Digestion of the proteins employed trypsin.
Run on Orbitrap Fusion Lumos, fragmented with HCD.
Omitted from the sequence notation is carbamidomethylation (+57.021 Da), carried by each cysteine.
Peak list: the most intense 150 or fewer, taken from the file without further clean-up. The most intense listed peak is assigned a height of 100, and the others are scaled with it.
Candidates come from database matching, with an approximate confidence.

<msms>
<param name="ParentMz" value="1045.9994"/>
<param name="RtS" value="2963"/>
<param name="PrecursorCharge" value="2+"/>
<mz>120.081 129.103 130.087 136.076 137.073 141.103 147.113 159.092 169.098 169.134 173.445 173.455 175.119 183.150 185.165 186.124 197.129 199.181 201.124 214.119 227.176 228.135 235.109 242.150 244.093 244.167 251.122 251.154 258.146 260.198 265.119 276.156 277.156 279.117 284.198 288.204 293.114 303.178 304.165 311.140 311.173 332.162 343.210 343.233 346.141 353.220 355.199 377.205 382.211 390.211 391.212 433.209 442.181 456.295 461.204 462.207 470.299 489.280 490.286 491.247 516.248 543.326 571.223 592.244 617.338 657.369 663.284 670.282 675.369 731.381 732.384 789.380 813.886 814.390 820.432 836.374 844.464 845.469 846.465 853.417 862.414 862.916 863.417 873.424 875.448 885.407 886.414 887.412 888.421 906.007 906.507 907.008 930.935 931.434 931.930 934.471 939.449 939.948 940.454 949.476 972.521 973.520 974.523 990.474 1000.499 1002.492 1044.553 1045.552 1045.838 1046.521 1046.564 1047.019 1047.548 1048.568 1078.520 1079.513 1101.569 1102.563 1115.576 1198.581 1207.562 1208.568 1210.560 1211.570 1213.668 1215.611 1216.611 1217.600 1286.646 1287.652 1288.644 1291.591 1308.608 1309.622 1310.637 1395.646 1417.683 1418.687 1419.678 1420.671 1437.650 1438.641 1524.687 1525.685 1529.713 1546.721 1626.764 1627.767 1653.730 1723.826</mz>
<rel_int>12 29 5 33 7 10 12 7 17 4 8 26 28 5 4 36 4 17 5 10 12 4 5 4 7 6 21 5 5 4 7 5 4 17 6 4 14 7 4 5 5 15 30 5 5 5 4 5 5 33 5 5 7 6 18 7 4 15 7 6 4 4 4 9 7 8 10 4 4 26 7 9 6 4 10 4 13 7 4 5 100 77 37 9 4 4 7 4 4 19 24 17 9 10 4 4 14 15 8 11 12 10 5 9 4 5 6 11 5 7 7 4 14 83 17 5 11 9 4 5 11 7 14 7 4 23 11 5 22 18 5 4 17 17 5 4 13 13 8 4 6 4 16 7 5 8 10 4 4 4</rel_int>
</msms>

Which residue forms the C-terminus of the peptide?
Arginine, R.

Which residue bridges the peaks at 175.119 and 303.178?
Spacing 128.059 -> glutamine (Q), residue mass 128.059.

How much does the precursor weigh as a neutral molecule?
The calculation (m/z − 1.00728) × 2 returns 2089.984 Da.

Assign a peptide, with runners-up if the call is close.
NVPAYEMANEQLNQVSQR
Estimated confidence: 0.99
Alternative assignments: n/a

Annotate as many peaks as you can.
y1	175.12
y2	303.18
y3	390.21
y4	489.28
y5	617.34
y6	731.38
y7	844.46
y8	972.52
y9	1101.57
y10	1215.61
y11	1286.65
y12	1417.68
y13	1546.72
y16 2+	939.45
b2	214.12
b3	311.17
b4	382.21
y10-NH3	1198.58
y13-NH3	1529.71
y16-NH3 2+	930.94
a2	186.12
int. PAY	332.16
int. PAYE	461.20
int. PAYEM	592.24
int. PAYEMA	663.28
Imm-Y	136.08
y3 iso1	391.21
int. PAYE iso1	462.21
y4 iso1	490.29
y6 iso1	732.38
y7 iso1	845.47
y7 iso2	846.47
y16-NH3 2+ iso1	931.43
y16-NH3 2+ iso2	931.93
y16 2+ iso1	939.95
y16 2+ iso2	940.45
y8 iso1	973.52
y8 iso2	974.52
y9 iso1	1102.56
y10 iso1	1216.61
y11 iso1	1287.65
y11 iso2	1288.64
y12 iso1	1418.69
y12 iso2	1419.68
y12 iso3	1420.67

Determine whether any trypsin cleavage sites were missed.
There are none.

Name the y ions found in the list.
y1, y2, y3, y4, y5, y6, y7, y8, y9, y10, y11, y12, y13 and y16.